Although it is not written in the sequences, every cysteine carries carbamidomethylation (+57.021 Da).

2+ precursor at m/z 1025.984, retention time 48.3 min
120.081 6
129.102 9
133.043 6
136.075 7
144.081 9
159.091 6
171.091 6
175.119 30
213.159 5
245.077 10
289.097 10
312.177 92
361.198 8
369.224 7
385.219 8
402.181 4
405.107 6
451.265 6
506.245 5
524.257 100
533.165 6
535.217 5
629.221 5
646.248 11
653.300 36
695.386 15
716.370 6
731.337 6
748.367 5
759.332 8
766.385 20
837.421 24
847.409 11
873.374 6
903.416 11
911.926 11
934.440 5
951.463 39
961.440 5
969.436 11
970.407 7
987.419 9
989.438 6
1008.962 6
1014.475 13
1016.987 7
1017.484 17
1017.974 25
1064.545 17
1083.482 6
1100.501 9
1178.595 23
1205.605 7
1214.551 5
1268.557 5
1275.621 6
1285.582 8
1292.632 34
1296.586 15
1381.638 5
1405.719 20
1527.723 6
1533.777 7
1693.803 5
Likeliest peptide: LN[Deamidated]ECQLNNLNALEPDHR
Posterior probability: 0.99
Modified residues: deamidation on N2
Formula: C84H135N27O31S
Explained intensity: 77%
Backbone bonds with an ion: 15 of 16
Protein: Glycinin G4 (GY4, P02858)
Order taken from the database: P14-D15
Interpreted peaks:
120.081 6 (?)
129.102 9 (?)
133.043 6 (C(cam) immonium)
136.075 7 (?)
144.081 9 (?)
159.091 6 (?)
171.091 6 (?)
175.119 30 (y1+)
213.159 5 (?)
245.077 10 (internal-N[Deamidated]E)
289.097 10 (internal-CQ)
312.177 92 (y2+)
361.198 8 (?)
369.224 7 (?)
385.219 8 (?)
402.181 4 (internal-CQL)
405.107 6 (internal-N[Deamidated]EC)
451.265 6 (?)
506.245 5 (y4-H2O+)
524.257 100 (y4+)
533.165 6 (internal-N[Deamidated]ECQ)
535.217 5 (?)
629.221 5 (b5-NH3+)
646.248 11 (b5+)
653.300 36 (y5+)
695.386 15 (?)
716.370 6 (?)
731.337 6 (a6+)
748.367 5 (y6-H2O+)
759.332 8 (b6+)
766.385 20 (y6+)
837.421 24 (y7+)
847.409 11 (y14++)
873.374 6 (b7+)
903.416 11 (y15-NH3++)
911.926 11 (y15++)
934.440 5 (y8-NH3+)
951.463 39 (y8+)
961.440 5 (?)
969.436 11 (y16++)
970.407 7 (?)
987.419 9 (b8+)
989.438 6 (?)
1008.962 6 (?)
1014.475 13 (?)
1016.987 7 (p-H2O++)
1017.484 17 (p-H2O++ iso1)
1017.974 25 (?)
1064.545 17 (y9+)
1083.482 6 (b9-NH3+)
1100.501 9 (b9+)
1178.595 23 (y10+)
1205.605 7 (?)
1214.551 5 (b10+)
1268.557 5 (b11-NH3+)
1275.621 6 (?)
1285.582 8 (b11+)
1292.632 34 (y11+)
1296.586 15 (?)
1381.638 5 (b12-NH3+)
1405.719 20 (y12+)
1527.723 6 (b13+)
1533.777 7 (y13+)
1693.803 5 (y14+)

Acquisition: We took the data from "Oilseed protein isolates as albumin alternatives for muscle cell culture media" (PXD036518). Recorded for this sample: organism: Glycine max; material: soybean protein isolate; extract: alkaline extraction, acid precipitation, soluble at pH 7.2, ultrafiltration 3 kDa. Digest: trypsin. MS/MS on Orbitrap Exploris 480, fragmentation by HCD.